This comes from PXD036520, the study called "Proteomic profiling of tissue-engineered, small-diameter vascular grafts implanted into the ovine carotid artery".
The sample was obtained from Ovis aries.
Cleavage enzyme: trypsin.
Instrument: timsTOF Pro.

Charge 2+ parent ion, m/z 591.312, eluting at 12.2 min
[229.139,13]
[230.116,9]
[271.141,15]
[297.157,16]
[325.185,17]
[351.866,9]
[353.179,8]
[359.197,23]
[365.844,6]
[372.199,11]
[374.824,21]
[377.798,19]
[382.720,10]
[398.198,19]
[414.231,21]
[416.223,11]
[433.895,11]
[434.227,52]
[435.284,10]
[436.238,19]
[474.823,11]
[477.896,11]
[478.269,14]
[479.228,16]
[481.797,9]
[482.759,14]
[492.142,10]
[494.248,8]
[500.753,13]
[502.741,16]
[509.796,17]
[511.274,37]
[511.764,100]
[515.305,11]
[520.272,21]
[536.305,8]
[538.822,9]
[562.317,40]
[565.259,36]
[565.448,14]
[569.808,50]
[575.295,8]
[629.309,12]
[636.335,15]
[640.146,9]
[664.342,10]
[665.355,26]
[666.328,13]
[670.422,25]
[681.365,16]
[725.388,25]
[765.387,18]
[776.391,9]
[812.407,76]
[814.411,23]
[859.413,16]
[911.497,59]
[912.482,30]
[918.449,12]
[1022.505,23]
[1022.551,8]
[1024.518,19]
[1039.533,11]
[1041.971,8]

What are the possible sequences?
(carb)-VQVSYKGETK [85%]

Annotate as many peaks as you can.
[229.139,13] [?]
[230.116,9] [?]
[271.141,15] [b2]
[297.157,16] [?]
[325.185,17] [?]
[351.866,9] [?]
[353.179,8] [b3-NH3]
[359.197,23] [y3-H2O]
[365.844,6] [?]
[372.199,11] [?]
[374.824,21] [?]
[377.798,19] [?]
[382.720,10] [?]
[398.198,19] [y7-NH3++]
[414.231,21] [?]
[416.223,11] [?]
[433.895,11] [?]
[434.227,52] [y4]
[435.284,10] [?]
[436.238,19] [?]
[474.823,11] [?]
[477.896,11] [?]
[478.269,14] [?]
[479.228,16] [?]
[481.797,9] [?]
[482.759,14] [?]
[492.142,10] [?]
[494.248,8] [?]
[500.753,13] [?]
[502.741,16] [?]
[509.796,17] [?]
[511.274,37] [y9-H2O++]
[511.764,100] [y9-NH3++]
[515.305,11] [?]
[520.272,21] [y9++]
[536.305,8] [?]
[538.822,9] [?]
[562.317,40] [y5]
[565.259,36] [?]
[565.448,14] [?]
[569.808,50] [?]
[575.295,8] [?]
[629.309,12] [?]
[636.335,15] [?]
[640.146,9] [?]
[664.342,10] [?]
[665.355,26] [?]
[666.328,13] [?]
[670.422,25] [?]
[681.365,16] [?]
[725.388,25] [y6]
[765.387,18] [?]
[776.391,9] [?]
[812.407,76] [y7]
[814.411,23] [?]
[859.413,16] [?]
[911.497,59] [y8]
[912.482,30] [?]
[918.449,12] [?]
[1022.505,23] [y9-NH3]
[1022.551,8] [?]
[1024.518,19] [?]
[1039.533,11] [y9]
[1041.971,8] [?]

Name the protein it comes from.
Heat shock 70 kDa protein (HSP70, A0A5A4U680), residues 103 to 112; number of other genes with the same peptide: 2.